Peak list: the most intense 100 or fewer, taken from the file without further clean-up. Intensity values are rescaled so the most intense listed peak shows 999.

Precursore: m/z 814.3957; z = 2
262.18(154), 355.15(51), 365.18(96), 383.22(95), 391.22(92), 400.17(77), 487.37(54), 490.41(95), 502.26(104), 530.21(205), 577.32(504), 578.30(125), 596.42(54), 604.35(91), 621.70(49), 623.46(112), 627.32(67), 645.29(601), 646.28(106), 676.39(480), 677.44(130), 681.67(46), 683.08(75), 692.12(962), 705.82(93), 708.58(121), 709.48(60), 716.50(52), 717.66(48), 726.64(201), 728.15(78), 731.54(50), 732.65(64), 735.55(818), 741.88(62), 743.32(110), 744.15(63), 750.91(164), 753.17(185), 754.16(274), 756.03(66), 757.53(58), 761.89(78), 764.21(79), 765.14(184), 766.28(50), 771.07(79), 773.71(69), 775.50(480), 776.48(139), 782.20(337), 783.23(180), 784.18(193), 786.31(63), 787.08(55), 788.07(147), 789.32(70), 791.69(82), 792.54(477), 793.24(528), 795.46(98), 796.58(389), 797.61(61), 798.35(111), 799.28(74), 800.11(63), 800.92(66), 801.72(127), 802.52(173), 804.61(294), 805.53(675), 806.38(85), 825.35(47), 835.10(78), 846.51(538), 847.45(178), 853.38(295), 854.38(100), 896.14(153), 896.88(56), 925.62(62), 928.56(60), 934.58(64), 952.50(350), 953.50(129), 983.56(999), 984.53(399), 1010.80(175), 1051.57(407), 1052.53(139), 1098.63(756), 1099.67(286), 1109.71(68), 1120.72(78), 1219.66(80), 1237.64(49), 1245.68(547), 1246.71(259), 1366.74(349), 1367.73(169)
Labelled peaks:
262.18	y2 +SR
391.22	y3 +E
490.41	y4 +V
577.32	y5 +S
676.39	y6 +V
775.50	y7 +V
846.51	y8 +A
983.56	y9 +H
1098.63	y10 +D
1245.68	y11 +F
623.46	y11^2
692.12	y12^2 +H
735.55	y13^2 +S
771.07	y14^2 +A
383.22	b4
530.21	b5 +F
645.29	b6 +D
782.20	b7 +H
853.38	b8 +A
952.50	b9 +V
1051.57	b10 +V
1237.64	b12 +SV
1366.74	b13 +E
757.53	y7-H2O
365.18	b4-H2O
627.32	b6-H2O
934.58	b9-H2O
1219.66	b12-H2O
355.15	a4
502.26	a5
825.35	a8
805.53	p-H2O^2
578.30	y5+i
646.28	b6+i
677.44	y6+i
776.48	y7+i
783.23	b7+i
847.45	y8+i
854.38	b8+i
953.50	b9+i
984.53	y9+i
1052.53	b10+i
1099.67	y10+i
1246.71	y11+i
1367.73	b13+i
Candidate: SASHFDHAVVSVESR
ID confidence: secure
Mods: none
Calculated mass: 1626.7750 Da
Precursor mass error: +1.1 ppm
Intensity explained: 67%
Organism: Chlamydomonas reinhardtii

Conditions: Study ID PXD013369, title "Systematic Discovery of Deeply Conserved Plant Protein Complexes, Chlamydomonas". The sample material stems from Chlamydomonas reinhardtii. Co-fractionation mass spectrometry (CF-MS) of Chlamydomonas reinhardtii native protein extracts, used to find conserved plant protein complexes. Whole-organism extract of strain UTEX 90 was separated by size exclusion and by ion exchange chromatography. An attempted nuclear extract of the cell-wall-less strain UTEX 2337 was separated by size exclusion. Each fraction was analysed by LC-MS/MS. Digestion protease: trypsin. The fragment scans are low resolution (about ±0.5 m/z).